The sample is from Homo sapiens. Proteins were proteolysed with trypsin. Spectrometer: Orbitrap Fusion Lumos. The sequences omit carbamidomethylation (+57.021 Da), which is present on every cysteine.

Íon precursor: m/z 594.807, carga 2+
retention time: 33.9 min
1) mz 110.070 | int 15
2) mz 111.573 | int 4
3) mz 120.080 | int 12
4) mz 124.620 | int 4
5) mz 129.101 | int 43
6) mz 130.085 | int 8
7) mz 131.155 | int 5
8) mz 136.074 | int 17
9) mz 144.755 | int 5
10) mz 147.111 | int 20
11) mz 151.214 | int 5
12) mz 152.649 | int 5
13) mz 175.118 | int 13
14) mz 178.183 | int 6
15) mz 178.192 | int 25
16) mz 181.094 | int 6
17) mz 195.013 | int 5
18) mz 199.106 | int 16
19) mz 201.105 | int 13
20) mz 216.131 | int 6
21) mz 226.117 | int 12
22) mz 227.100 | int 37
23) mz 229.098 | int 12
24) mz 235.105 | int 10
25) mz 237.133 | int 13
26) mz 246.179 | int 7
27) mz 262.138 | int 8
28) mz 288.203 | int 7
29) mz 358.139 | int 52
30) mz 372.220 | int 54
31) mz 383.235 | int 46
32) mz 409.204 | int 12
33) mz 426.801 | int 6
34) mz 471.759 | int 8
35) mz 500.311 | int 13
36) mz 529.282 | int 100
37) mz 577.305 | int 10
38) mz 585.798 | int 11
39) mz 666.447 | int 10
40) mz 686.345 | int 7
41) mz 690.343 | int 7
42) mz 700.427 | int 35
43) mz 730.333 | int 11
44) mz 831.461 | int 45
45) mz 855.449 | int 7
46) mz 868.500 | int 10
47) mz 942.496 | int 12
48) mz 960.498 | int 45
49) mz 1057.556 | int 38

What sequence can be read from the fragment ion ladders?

The neutral mass is 1187.599 Da for the 2+ precursor at m/z 594.807.

y series, C-terminal residue first, counted from water plus a proton (19.018):
y1 147.111: +128.093 = K
y3 372.220: +225.109 = a mass that would fit P + Q
y4 500.311: +128.091 = K
y6 700.427: +200.116 = a mass that would fit L/I + S, or T + V
y7 831.461: +131.034 = M
y8 960.498: +129.037 = E
y9 1057.556: +97.058 = P
From the last y ion to the whole peptide (MH+): 131.05 = M

b ions, from the N-terminus, starting at a proton (1.007):
b2 229.098: +228.091 = a mass that would fit M + P, or N + N
b3 358.139: +129.041 = E

Combined: MPEM[gap 200.116]K[gap 225.109]K. These steps give only the mass of each gap.

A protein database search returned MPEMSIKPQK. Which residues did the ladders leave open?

- SI: calculated 200.116, observed 200.116
- PQ: calculated 225.111, observed 225.109
The whole peptide comes to 1187.604 Da, against 1187.599 measured.

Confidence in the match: confident, 99%
What each peak is: y(1)-H2O+ = 129.10 | y(1)-NH3+ = 130.09 | y(1)+ = 147.11 | int PE-CO = 199.11 | a(2)+ = 201.11 | int PQ = 226.12 | int PE = 227.10 | b(2)+ = 229.10 | b(3)+ = 358.14 | y(3)+ = 372.22 | y(4)+ = 500.31 | y(9)++ = 529.28 | precursor-H2O++ = 585.80 | int PEMSIK = 686.35 | y(6)+ = 700.43 | y(7)+ = 831.46 | y(8)-H2O+ = 942.50 | y(8)+ = 960.50 | y(9)+ = 1057.56